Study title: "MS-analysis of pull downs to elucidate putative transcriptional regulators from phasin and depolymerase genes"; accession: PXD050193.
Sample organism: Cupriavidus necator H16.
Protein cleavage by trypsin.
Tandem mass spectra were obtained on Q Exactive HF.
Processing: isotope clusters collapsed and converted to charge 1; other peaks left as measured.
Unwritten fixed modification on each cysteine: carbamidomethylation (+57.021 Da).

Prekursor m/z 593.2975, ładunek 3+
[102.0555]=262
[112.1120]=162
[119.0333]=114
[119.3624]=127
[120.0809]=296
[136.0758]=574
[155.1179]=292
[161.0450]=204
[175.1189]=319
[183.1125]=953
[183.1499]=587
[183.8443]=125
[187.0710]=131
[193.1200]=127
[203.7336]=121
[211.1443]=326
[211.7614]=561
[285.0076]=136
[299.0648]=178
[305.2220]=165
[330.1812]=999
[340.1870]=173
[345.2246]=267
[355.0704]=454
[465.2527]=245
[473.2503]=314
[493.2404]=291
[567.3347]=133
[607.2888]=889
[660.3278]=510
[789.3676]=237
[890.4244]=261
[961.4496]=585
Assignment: [Delta:H(2)C(2)]-VGFYNPLATEGEEGLR
How sure: highly likely
Theoretical neutral mass: 1776.8683 Da
Precursor mass error: +1.4 ppm
Matched intensity: 72%
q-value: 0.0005
Neutral mass: 1776.871 Da
Order not shown by the fragments: V1-G2, P6-L7, G11-E13, G14-L15
Ions assigned: {"b3": 330.18, "b2": 183.11, "b5": 607.29, "PL-CO internal": 183.15, "y9": 961.45, "Imm-Y": 136.08, "y6": 660.33, "PL internal": 211.14, "y1": 175.12, "Imm-F": 120.08, "a2": 155.12, "b4": 493.24, "y3": 345.22, "Imm-E": 102.06, "y8": 890.42, "a4": 465.25, "y7": 789.37, "EG internal": 187.07}